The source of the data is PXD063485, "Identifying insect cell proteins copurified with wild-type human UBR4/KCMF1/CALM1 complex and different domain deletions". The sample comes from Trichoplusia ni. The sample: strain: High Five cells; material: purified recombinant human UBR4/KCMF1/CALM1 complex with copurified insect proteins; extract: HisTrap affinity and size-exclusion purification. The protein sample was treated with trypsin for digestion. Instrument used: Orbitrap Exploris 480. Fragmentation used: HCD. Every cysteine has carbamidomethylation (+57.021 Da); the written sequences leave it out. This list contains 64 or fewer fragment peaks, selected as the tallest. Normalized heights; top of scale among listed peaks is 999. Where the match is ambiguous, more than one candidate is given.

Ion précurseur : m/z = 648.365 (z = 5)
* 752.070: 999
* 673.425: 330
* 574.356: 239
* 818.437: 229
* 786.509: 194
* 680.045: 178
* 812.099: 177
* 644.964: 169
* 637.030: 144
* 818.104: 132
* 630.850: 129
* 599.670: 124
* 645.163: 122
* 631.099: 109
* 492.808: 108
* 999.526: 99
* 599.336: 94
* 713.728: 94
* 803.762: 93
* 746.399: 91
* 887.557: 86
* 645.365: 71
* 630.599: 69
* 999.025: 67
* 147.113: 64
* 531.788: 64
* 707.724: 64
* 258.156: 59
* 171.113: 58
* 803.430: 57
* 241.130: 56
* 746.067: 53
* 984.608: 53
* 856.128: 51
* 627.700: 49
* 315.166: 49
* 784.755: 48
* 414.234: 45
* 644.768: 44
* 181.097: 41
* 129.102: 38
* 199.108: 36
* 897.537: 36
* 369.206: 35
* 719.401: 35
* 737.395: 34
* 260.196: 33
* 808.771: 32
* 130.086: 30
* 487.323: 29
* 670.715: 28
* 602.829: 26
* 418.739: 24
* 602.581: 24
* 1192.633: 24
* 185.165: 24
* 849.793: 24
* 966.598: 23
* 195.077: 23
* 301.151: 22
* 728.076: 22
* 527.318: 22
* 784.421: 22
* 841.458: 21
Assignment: TRPPERVPEPVRPINGIETDPTLVSNLLK 99%
Modified residues: none
Elemental formula: C143H241N41O44
Explained intensity: 74%
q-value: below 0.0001
Protein match: Cyclin-T-like (LOC113504303, A0A7E5WQB7)
Protein's organism: Trichoplusia ni
Measured neutral mass: 3236.789 Da
Fragment annotation: 129.102 [y1-H2O] | 130.086 [y1-NH3] | 147.113 [y1] | 171.113 [GI internal] | 181.097 [PT-H2O internal] | 199.108 [PT internal] | 241.130 [b2-NH3] | 258.156 [b2] | 260.196 [y2] | 301.151 [VSN internal] | 315.166 [SNL internal] | 369.206 [b6++] | 414.234 [LVSN internal] | 418.739 [b7++] | 487.323 [y4] | 492.808 [y9++] | 531.788 [b9++] | 574.356 [y5] | 599.336 [b16+++] | 599.670 [b16+++ isotope] | 637.030 [b17+++] | 644.768 [prec-H2O^5] | 644.964 [prec-NH3^5] | 645.163 [prec-NH3^5 isotope] | 645.365 [prec-NH3^5 2nd isotope] | 673.425 [y6] | 680.045 [b18+++] | 713.728 [b19+++] | 719.401 [b6-H2O] | 752.070 [b20+++] | 784.421 [b21+++] | 784.755 [b21+++ isotope] | 786.509 [y7] | 818.104 [b22+++] | 818.437 [b22+++ isotope] | 887.557 [y8] | 966.598 [y9-H2O] | 984.608 [y9]